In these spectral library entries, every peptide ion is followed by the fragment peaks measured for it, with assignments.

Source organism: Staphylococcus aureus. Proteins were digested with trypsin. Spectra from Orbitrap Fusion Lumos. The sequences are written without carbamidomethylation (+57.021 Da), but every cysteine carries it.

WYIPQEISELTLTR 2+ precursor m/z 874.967
120.080 3
159.091 1 imm W
175.119 1 y1
198.125 2 internal-PQ-CO
199.180 1
226.118 4 internal-PQ
233.164 2
250.123 1
305.129 5
322.155 21 a2
333.123 1
350.150 14 b2
355.161 4 internal-PQE
440.255 1
463.235 1 b3
468.247 2 internal-IPQE
603.384 3 y5
732.422 2 y6
819.459 10 y7
932.539 10 y8
1043.544 2
1061.582 19 y9
1098.551 1
1101.585 1
1102.615 1
1171.637 1 y10-H2O
1172.620 4 y10-NH3
1189.646 8 y10
1214.667 1
1242.671 1
1268.681 3 y11-H2O
1269.684 5 y11-H2O isotope
1286.695 100 y11
1399.777 4 y12
Est. probability: 99%

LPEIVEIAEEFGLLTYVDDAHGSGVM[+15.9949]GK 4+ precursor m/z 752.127
110.071 3 imm H
117.235 2
120.080 47 imm F
120.184 2
129.102 6 y1-H2O
136.075 13 imm Y
187.143 4 internal-LT-CO
199.180 12
201.086 8 internal-AE
204.133 7 y2
215.138 7 internal-LT
227.101 3 internal-PE
229.118 3 internal-VE
229.154 7
235.144 6
237.123 16 internal-TY-CO
240.138 3
247.108 3 internal-TY-H2O
248.309 3
259.090 4 internal-EE
265.118 11 internal-TY
283.144 5
318.180 6 internal-FGL
330.128 4 internal-AEE
340.187 18 b3
342.201 9 internal-EIV
351.169 6 y3
360.192 6
385.245 5 internal-GLLT
407.899 3
413.239 6 internal-VEIA
439.253 12 internal-PEIV
453.271 4 b4
530.297 8
552.340 9 b5
563.282 2
568.297 10 internal-PEIVE
587.316 8 y7-CH4SO
632.354 5
638.343 7
644.806 2
651.313 26 y7
681.381 48 b6
714.404 5
724.374 8 y8-CH4SO
779.458 5
788.374 15 y8
794.465 27 b7
795.458 7
850.493 6
859.406 18 y9
860.424 5
865.502 27 b8
868.918 3
869.428 10
881.469 9
902.502 7
974.440 8 y10
979.542 14
994.548 31 b9
1010.528 8
1011.503 6
1015.578 8
1025.457 17
1026.484 6
1077.606 2
1078.582 6
1089.458 40 y11
1092.624 5
1123.581 28 b10
1124.554 8
1124.575 31 b10 isotope
1188.525 69 y12
1215.594 9
1261.652 7
1278.684 18
1287.601 14 y13-CH4SO
1327.680 19 b12
1351.580 69 y13
1388.641 28 y14-CH4SO
1452.659 100 y14
1453.644 8
1501.716 10
1565.728 53 y15
1735.824 20 y17
2154.204 21
Est. probability: 98%

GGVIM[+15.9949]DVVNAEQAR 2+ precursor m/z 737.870
119.163 2
121.568 2
175.119 5 y1
178.269 5
180.101 9
186.123 3 a3
214.118 25 b3
252.134 3
261.128 4 internal-IM[+15.9949]
263.069 6 internal-M[+15.9949]D
299.208 4 a4
327.202 8 b4
361.153 10
362.138 9 internal-M[+15.9949]DV
374.214 6 y3
376.153 10 internal-IM[+15.9949]D
410.240 5 b5-CH4SO
447.225 4
452.529 3
489.797 4
503.256 8 y4
574.294 13 y5
589.266 5 b6
599.316 5
624.332 5 b7-CH4SO
671.311 5 y6-NH3
688.337 57 b7
706.366 4
787.256 6
787.405 87 b8
886.474 46 y8
1001.501 100 y9
1057.510 7
1058.538 5
1084.536 79 y10-CH4SO
1148.536 31 y10
1197.615 13 y11-CH4SO
Est. probability: 99%

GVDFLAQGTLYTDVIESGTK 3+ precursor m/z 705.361
111.397 2
113.394 2
120.080 7 imm F
122.042 2
129.102 37 a2
136.065 3
136.075 39 imm Y
147.113 5 y1
157.097 15 b2
184.654 3
186.086 4 internal-QG
187.108 4 internal-VD-CO
187.144 3
200.102 6 internal-AQ
215.102 3 internal-VD
217.081 5 internal-TD
233.166 4 internal-FL-CO
235.107 10 internal-DF-CO
248.162 4 y2
254.149 3
261.161 5 internal-FL
263.102 21 internal-DF
269.124 4
272.124 28 b3
305.182 8 y3
313.188 4 internal-LAQ
362.130 4
376.186 13 internal-DFL
391.198 8 a4
392.213 42 y4
419.193 5 b4
433.209 9
447.221 5 internal-DFLA
479.211 6 internal-YTDV
487.258 5
497.315 4
503.242 8 y5-H2O
521.257 48 y5
532.276 9 b5
579.989 4
603.311 14 b6
616.328 6 y6-H2O
634.340 75 y6
733.408 33 y7
788.401 6 b8
807.723 5
848.438 61 y8
871.433 7 b9-H2O
889.454 7
931.454 7
949.482 100 y9
1094.538 30 y10-H2O
1112.551 69 y10
1134.620 7
1225.624 14 y11
1326.703 7
1365.691 12 y13-H2O
1366.674 7 y13-NH3
1383.701 25 y13
1522.257 7
Est. probability: 99%

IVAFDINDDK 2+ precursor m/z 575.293
120.081 2 imm F
143.118 1 internal-VA-CO
147.113 1 y1
171.113 1 internal-VA
185.165 50 a2
191.118 3 internal-AF-CO
201.123 1
213.160 23 b2
219.113 2 internal-AF
230.077 1 internal-ND
262.140 5 y2
263.102 2 internal-FD
284.197 5 b3
334.139 11 internal-AFD
343.161 2 internal-DIN
345.103 2 internal-NDD
377.166 7 y3
419.229 2
433.206 1 internal-VAFD
447.224 2 internal-AFDI
458.187 3 internal-DIND
473.200 1 y4-H2O
474.183 5 y4-NH3
491.209 18 y4
587.267 1 y5-NH3
604.293 19 y5
676.293 2
702.294 2 y6-NH3
719.320 22 y6
791.312 2
822.389 1
866.387 29 y7
919.415 1 y8-H2O
920.402 5 y8-NH3
937.424 100 y8
1036.492 17 y9
Est. probability: 99%

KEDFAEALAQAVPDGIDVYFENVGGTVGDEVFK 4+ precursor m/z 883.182
120.080 7 imm F
129.102 4 y1-H2O
136.075 4 imm Y
143.117 2
147.112 4 y1
200.103 10 internal-AQ
213.087 3 internal-PD
270.108 9 internal-PDG
277.118 2 internal-FE
286.138 2 internal-DGI
294.181 11 y2
355.198 8
369.248 2
378.165 2 internal-DVY
383.193 6 internal-AVPD
391.161 3 internal-FEN
393.250 5 y3
401.166 5 internal-DGID
452.214 7
480.209 9
498.220 30 internal-PDGID
522.292 9 y4
538.279 2
541.273 3
554.227 2 internal-YFEN
569.293 6
579.280 5 b11-NH3 2+
591.277 5 b5
597.288 13 internal-PDGIDV
598.279 4
616.262 2
637.319 3 y5
653.295 4
694.341 27 y6
697.315 5
715.328 3
720.322 11 b6
732.358 5
742.345 2
760.354 11
773.345 2 b7-H2O
776.341 2
791.357 45 b7
793.402 14 y7
818.393 2
862.399 4
867.408 3
876.444 4 y8-H2O
886.432 4 b8-H2O
889.419 3
894.456 8 y8
904.441 65 b8
907.419 9
930.458 2
933.465 2 y9-H2O
951.476 20 y9
957.468 4 b9-H2O
975.479 54 b9
990.454 3
990.478 12
992.500 6
993.548 2
1008.500 100 y10
1018.469 2
1036.462 6
1046.511 2
1061.504 2
1085.517 2 b10-H2O
1089.547 2 y11-H2O
1092.617 3
1103.535 31 b10
1105.521 3
1107.563 14 y11
1121.028 2
1129.025 6 y21 2+
1129.540 10
1133.503 2
1146.595 2
1150.505 15
1157.560 6
1174.572 81 b11
1204.590 4 y12-NH3
1221.603 20 y12
1249.575 11
1251.565 2
1256.626 2 b12-NH3
1273.642 35 b12
1333.642 3
1350.648 15 y13
1352.644 3
1480.708 2 y14-NH3
1497.723 21 y14
1643.750 3 y15-NH3
1660.788 10 y15
1661.778 16 y15 isotope
1759.885 3
1760.854 4
1873.855 4
1874.876 7 y17
2239.063 6 y21-H2O
Est. probability: 99%